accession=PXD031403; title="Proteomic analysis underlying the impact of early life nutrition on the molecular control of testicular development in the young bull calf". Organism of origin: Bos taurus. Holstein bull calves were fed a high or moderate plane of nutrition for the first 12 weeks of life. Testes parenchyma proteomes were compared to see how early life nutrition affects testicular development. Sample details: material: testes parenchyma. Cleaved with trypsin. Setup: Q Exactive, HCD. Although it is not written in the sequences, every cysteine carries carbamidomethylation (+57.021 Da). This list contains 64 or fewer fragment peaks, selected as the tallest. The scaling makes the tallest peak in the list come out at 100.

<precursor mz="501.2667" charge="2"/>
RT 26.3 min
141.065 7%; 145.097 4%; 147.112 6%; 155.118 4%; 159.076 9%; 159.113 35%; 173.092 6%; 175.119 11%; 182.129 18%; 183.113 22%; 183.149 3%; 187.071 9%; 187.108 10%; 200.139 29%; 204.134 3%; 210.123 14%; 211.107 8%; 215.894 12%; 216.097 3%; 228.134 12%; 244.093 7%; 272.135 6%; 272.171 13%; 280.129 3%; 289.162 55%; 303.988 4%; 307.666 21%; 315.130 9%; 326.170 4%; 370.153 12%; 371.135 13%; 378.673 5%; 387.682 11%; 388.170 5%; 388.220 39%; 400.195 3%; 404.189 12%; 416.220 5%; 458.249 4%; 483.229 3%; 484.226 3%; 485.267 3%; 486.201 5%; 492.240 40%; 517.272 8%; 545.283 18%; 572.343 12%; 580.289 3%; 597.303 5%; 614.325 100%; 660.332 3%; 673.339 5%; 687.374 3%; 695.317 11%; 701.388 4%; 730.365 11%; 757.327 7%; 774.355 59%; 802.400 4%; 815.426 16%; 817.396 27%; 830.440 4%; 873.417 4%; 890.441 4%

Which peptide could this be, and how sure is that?
SVNEAIPSGK
Match confidence: almost certain, 99%

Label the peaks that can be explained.
* 147.112 = y1
* 204.134 = y2
* 388.220 = y4
* 572.343 = y6
* 701.388 = y7
* 815.426 = y8
* 187.108 = b2
* 614.325 = b6
* 483.229 = b5-H2O
* 159.113 = a2
* 315.130 = internal NEA
Likely also present: GESGQSWPR [z=2] - y1 175.119, b2 187.071, y2 272.171, y3 458.249, y4 545.283, y5 673.339, y6 730.365, y7 817.396